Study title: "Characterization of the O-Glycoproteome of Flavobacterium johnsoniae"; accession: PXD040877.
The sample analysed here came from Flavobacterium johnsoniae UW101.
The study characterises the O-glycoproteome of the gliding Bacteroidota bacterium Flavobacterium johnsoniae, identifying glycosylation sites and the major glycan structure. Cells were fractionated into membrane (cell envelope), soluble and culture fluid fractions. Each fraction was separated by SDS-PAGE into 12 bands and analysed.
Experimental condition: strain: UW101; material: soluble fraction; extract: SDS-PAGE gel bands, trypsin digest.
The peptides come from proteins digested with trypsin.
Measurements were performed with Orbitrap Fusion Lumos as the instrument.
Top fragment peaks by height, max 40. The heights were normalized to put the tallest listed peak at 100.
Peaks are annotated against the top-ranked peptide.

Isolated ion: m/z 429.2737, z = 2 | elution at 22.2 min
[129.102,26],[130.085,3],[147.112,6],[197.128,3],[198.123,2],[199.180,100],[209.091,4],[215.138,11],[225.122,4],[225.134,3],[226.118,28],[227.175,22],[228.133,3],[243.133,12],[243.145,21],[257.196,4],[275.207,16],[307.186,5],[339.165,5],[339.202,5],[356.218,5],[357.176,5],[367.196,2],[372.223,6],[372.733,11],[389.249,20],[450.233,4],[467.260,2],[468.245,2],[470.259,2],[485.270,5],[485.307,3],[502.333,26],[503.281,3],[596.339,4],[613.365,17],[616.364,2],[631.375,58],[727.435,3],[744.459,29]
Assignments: y1 147.112, y2 275.207, y3 389.249, y4 502.333, y5 631.375, y6 744.459, y6++ 372.733, b2 227.175, b3 356.218, y1-H2O 129.102, y1-NH3 130.085, y2-H2O 257.196, y3-NH3 372.223, y4-NH3 485.307, y5-H2O 613.365, y5-H2O++ 307.186, y6-NH3 727.435, a2 199.180, LE-CO internal 215.138, LE-H2O internal 225.122, LN internal 228.133, LE internal 243.133, NK internal 243.145, ELN-H2O internal 339.165, ELN internal 357.176, LELN internal 470.259, ELNK internal 485.270
Candidate peptides:
1) LLELNKK - strong, 95%
Mods: none
Formula: C39H72N10O11
Monoisotopic mass: 856.5382 Da
Explained intensity: 87%
Observed mass: 856.533 Da
Residues whose order the peaks leave open: none